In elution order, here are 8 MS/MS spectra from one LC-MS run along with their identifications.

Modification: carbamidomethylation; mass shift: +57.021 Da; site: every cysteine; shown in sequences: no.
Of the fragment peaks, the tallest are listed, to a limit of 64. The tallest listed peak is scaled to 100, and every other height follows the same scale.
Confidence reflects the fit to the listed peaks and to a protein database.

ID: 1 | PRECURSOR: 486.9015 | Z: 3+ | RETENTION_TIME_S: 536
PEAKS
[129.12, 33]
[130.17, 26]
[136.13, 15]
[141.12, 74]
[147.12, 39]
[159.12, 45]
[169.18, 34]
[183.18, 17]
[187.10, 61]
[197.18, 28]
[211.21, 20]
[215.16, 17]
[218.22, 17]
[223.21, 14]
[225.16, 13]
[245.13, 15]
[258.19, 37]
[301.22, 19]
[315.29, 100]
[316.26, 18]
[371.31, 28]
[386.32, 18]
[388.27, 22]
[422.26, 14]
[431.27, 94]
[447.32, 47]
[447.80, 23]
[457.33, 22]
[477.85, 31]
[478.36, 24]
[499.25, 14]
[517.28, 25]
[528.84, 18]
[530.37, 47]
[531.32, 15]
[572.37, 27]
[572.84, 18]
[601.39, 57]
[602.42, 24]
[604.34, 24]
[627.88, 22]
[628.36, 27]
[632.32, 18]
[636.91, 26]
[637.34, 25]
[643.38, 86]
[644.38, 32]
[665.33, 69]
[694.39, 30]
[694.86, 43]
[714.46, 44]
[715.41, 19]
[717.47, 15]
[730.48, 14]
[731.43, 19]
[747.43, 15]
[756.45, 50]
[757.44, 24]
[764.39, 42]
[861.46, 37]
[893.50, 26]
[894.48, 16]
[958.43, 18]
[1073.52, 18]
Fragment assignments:
* 315.29 = y3
* 643.38 = y7
* 187.10 = b2
* 756.45 = y8
* 447.32 = y9++
* 159.12 = a2
* 147.12 = y1
* 129.12 = y1-H2O
* 644.38 = y7 isotope
* 694.39 = y13++
* 572.37 = y11++
* 893.50 = y9
* 636.91 = y12++
* 757.44 = y8 isotope
* 457.33 = y5
* 627.88 = y12-H2O++
* 386.32 = y4
* 1073.52 = b10
* 528.84 = y10++
* 218.22 = y2
* 894.48 = y9 isotope
* 136.13 = Y immonium
Assignment: ADESYHIGEAAPAK (99%)
Modifications: none | Bond coverage: 12 of 13 | Neutral mass: 1457.683 Da

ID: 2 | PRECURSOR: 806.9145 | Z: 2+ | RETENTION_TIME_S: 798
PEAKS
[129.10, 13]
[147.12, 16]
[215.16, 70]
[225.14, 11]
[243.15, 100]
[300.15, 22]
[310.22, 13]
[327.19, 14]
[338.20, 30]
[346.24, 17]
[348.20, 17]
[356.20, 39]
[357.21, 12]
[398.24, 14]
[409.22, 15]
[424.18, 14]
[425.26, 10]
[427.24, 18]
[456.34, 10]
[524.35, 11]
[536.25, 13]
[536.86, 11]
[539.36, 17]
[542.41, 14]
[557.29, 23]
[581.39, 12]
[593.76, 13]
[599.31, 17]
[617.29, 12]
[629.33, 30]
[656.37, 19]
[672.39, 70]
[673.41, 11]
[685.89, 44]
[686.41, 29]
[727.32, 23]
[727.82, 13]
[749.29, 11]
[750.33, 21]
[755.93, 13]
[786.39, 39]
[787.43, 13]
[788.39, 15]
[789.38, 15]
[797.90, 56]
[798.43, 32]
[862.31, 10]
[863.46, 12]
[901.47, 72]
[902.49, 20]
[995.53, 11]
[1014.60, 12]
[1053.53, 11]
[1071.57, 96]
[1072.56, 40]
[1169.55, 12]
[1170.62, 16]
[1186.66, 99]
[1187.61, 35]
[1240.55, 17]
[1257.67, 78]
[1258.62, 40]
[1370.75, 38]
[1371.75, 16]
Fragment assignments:
* 243.15 = b2
* 1186.66 = y11
* 1071.57 = y10
* 1257.67 = y12
* 901.47 = y8
* 672.39 = y6
* 215.16 = a2
* 797.90 = parent-H2O++
* 685.89 = y13++
* 1072.56 = y10 isotope
* 1258.62 = y12 isotope
* 786.39 = y7
* 356.20 = b3
* 1370.75 = y13
* 1187.61 = y11 isotope
* 338.20 = b3-H2O
* 629.33 = y12++
* 557.29 = y5-H2O
* 902.49 = y8 isotope
* 427.24 = b4
* 346.24 = y3
* 599.31 = b6
* 1240.55 = y12-NH3
* 147.12 = y1
* 1371.75 = y13 isotope
* 409.22 = b4-H2O
* 542.41 = b5
* 129.10 = y1-H2O
* 593.76 = y11++
* 787.43 = y7 isotope
* 536.25 = y10++
* 581.39 = b6-H2O
* 357.21 = b3 isotope
* 1169.55 = y11-NH3
* 1014.60 = y9
* 225.14 = b2-H2O
* 524.35 = b5-H2O
* 673.41 = y6 isotope
* 1053.53 = y10-H2O
Assignment: EIIADGIDNPNDAKK (99%)
Modifications: none | Bond coverage: 10 of 14 | Neutral mass: 1611.814 Da

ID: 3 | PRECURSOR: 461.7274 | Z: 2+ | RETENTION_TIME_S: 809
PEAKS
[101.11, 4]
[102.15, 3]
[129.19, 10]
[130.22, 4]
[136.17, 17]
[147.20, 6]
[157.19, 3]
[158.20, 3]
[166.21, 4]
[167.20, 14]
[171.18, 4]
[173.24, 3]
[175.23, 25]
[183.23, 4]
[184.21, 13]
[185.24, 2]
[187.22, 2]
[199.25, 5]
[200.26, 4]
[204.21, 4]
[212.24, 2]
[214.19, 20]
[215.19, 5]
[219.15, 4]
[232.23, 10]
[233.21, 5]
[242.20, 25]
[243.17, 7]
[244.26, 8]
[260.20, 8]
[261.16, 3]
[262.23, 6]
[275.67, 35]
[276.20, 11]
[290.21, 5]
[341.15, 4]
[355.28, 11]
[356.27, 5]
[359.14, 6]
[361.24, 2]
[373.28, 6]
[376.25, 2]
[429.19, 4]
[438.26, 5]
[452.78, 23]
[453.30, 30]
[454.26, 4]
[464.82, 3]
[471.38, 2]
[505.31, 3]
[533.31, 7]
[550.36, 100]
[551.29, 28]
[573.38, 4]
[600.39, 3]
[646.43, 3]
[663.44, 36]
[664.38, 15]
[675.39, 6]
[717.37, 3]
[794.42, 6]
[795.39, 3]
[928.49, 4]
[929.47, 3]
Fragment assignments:
* 550.36 = y4
* 663.44 = y5
* 275.67 = y4++
* 551.29 = y4 isotope
* 175.23 = y1
* 242.20 = b2-H2O
* 452.78 = parent-H2O++
* 136.17 = Y immonium
* 664.38 = y5 isotope
* 355.28 = b3-H2O
* 232.23 = a2
* 260.20 = b2
* 533.31 = y4-NH3
* 794.42 = y6
* 373.28 = b3
* 290.21 = y2
* 101.11 = a1
* 157.19 = y1-H2O
* 795.39 = y6 isotope
* 646.43 = y5-NH3
Assignment: QMLPYDR (99%)
Modifications: none | Bond coverage: 5 of 6 | Neutral mass: 921.440 Da

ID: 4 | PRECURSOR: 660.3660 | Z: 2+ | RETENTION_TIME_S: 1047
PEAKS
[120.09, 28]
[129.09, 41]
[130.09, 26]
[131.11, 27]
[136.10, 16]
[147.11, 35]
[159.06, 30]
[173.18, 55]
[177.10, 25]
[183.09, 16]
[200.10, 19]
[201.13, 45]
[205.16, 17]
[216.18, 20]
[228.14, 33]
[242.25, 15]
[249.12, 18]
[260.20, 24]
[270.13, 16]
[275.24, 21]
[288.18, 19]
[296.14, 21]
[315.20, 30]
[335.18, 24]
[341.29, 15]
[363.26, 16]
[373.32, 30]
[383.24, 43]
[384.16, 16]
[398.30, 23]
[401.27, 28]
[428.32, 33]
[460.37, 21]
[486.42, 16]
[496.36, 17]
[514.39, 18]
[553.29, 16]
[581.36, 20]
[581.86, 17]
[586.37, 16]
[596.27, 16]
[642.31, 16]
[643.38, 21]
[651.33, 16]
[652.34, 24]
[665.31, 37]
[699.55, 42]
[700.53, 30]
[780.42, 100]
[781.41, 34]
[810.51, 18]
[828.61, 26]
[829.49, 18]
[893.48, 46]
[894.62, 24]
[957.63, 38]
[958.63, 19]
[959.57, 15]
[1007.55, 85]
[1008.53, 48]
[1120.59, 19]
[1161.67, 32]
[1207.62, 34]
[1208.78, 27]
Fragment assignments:
* 699.55 = y6
* 129.09 = y1-H2O
* 957.63 = y8
* 147.11 = y1
* 1161.67 = y10
* 159.06 = b2
* 120.09 = F immonium
* 131.11 = a2
* 828.61 = y7
* 335.18 = a4
* 275.24 = y2
* 216.18 = b3
* 581.36 = y10++
* 958.63 = y8 isotope
* 810.51 = y7-H2O
* 829.49 = y7 isotope
* 651.33 = parent-H2O++
* 363.26 = b4
Assignment: SAGFEEPITIKK (99%)
Modifications: none | Bond coverage: 7 of 11 | Neutral mass: 1318.717 Da

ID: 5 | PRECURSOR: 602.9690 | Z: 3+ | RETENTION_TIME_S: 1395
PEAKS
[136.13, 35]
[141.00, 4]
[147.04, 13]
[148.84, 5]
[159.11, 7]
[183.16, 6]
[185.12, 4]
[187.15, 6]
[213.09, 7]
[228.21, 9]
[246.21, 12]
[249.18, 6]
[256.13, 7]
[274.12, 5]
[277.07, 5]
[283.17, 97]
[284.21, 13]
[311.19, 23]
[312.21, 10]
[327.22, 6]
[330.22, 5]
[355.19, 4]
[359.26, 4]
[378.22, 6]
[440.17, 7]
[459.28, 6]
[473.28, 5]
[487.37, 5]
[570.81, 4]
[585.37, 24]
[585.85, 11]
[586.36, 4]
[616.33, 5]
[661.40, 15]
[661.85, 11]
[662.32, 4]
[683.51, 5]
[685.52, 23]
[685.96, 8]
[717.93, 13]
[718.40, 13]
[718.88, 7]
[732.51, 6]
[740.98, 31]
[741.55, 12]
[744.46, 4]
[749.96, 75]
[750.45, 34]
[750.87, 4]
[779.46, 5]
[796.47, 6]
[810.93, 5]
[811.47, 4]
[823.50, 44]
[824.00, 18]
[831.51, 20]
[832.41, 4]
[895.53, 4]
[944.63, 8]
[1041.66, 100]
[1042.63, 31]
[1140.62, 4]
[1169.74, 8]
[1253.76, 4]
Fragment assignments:
* 661.40 = y12++
* 717.93 = y13++
* 147.04 = y1
* 246.21 = a3
* 256.13 = b3-H2O
* 159.11 = a2
* 187.15 = b2
* 779.46 = y7
* 810.93 = y15++
* 274.12 = b3
* 355.19 = b4-H2O
Assignment: ADSVIGNEELDKFGANK (90%)
Modifications: none | Bond coverage: 6 of 16 | Neutral mass: 1805.885 Da

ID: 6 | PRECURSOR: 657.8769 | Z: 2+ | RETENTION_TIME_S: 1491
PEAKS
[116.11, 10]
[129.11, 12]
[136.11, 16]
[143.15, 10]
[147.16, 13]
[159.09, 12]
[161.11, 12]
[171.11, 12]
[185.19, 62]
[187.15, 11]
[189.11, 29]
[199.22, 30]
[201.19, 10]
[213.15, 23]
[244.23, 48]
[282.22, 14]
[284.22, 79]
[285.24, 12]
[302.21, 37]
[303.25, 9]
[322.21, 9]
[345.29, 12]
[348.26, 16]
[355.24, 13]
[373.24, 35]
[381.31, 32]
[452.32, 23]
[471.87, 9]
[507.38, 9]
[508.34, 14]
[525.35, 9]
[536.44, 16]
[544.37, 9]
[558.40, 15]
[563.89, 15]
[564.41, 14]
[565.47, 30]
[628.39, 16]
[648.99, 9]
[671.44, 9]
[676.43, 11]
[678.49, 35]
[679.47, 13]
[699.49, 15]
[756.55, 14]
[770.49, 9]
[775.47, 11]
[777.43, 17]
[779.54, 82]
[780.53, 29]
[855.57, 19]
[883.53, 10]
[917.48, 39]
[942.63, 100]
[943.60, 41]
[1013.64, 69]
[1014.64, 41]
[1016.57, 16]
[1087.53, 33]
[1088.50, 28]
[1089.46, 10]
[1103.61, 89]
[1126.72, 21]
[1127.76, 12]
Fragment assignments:
* 942.63 = y8
* 779.54 = y7
* 284.22 = b3-H2O
* 1013.64 = y9
* 244.23 = y2
* 943.60 = y8 isotope
* 1014.64 = y9 isotope
* 302.21 = b3
* 373.24 = b4
* 678.49 = y6
* 381.31 = y3
* 565.47 = y5
* 189.11 = b2
* 780.53 = y7 isotope
* 452.32 = y4
* 1126.72 = y10
* 536.44 = b5 or b10++
* 136.11 = Y immonium
* 563.89 = y10++
* 508.34 = a5
* 679.47 = y6 isotope
* 147.16 = y1
* 355.24 = b4-H2O
* 129.11 = y1-H2O
* 161.11 = a2
* 345.29 = a4
* 1127.76 = y10 isotope
* 171.11 = b2-H2O
* 471.87 = y8++
* 507.38 = y9++
* 648.99 = parent-H2O++
Assignment: STLAYTLLAHPK (99%)
Modifications: none | Bond coverage: 10 of 11 | Neutral mass: 1313.739 Da

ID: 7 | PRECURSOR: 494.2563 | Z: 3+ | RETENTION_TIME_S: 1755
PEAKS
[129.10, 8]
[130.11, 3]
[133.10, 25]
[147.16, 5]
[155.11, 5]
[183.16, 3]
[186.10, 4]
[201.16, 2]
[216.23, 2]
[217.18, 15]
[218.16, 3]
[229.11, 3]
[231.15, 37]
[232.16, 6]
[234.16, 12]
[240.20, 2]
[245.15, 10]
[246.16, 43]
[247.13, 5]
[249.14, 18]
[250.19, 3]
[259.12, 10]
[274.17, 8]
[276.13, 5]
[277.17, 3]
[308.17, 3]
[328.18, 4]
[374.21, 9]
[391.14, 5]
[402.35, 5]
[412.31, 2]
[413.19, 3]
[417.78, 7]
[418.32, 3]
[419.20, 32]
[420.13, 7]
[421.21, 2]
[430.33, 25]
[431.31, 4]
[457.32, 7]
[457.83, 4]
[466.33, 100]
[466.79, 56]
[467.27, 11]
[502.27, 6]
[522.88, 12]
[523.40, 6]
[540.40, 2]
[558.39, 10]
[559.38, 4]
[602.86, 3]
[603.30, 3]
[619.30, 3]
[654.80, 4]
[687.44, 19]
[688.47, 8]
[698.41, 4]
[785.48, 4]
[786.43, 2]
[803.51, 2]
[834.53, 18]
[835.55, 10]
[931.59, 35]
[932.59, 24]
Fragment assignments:
* 466.33 = y8++
* 931.59 = y8
* 419.20 = b3-H2O
* 430.33 = y4
* 932.59 = y8 isotope
* 687.44 = y6
* 834.53 = y7
* 249.14 = a2
* 217.18 = y2-NH3
* 522.88 = y9++
* 234.16 = y2
* 835.55 = y7 isotope
* 558.39 = y5
* 259.12 = b2-H2O
* 688.47 = y6 isotope
* 129.10 = y1-H2O
* 417.78 = y7++
* 420.13 = b3-H2O isotope
* 147.16 = y1
* 431.31 = y4 isotope
* 559.38 = y5 isotope
* 602.86 = y10++
* 412.31 = y4-H2O
* 540.40 = y5-H2O
Assignment: EFCIPFEKPVSK (99%)
Modifications: only the fixed ones | Bond coverage: 9 of 11 | Neutral mass: 1479.747 Da

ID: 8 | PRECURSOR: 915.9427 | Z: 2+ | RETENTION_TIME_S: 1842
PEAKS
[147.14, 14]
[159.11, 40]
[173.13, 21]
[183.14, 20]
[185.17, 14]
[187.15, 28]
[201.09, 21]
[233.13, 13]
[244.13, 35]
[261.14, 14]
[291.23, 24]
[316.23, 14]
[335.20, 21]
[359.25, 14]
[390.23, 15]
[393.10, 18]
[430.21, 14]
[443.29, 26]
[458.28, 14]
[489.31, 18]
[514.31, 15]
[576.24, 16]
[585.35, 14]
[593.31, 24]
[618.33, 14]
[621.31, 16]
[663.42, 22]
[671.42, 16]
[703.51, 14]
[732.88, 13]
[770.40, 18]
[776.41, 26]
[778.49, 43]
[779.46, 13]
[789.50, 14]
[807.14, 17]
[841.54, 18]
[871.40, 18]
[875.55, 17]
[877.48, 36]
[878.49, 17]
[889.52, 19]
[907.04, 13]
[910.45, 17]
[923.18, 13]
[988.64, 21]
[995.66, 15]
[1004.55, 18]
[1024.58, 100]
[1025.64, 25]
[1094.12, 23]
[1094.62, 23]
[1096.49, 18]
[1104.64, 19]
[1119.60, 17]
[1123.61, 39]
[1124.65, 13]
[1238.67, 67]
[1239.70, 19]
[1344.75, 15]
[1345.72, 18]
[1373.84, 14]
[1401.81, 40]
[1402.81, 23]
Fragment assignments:
* 1024.58 = y10
* 1238.67 = y12
* 778.49 = y8
* 159.11 = a2
* 1401.81 = y13
* 1123.61 = y11
* 877.48 = y9
* 187.15 = b2
* 1025.64 = y10 isotope
* 593.31 = b5
* 1402.81 = y13 isotope
* 663.42 = y7
* 335.20 = y3
* 1239.70 = y12 isotope
* 878.49 = y9 isotope
* 576.24 = b5-NH3
* 430.21 = b4
* 316.23 = b3
* 147.14 = y1
* 907.04 = parent-H2O++
* 1124.65 = y11 isotope
* 779.46 = y8 isotope
Assignment: SVENYDVFVDGGTITSK (99%)
Modifications: none | Bond coverage: 11 of 16 | Neutral mass: 1829.871 Da

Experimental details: Organism: Nitrosopumilus maritimus SCM1. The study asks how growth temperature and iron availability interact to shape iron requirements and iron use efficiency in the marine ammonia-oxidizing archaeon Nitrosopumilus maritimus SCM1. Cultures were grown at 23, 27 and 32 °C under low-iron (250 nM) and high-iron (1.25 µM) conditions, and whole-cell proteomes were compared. Recorded for this sample: strain: SCM1; material: whole cells; medium: trace metal clean medium with 1 mM ammonia. Protease for the digest: trypsin. The instrument used was Orbitrap Fusion. Expect fragment mass errors of up to 0.5 m/z.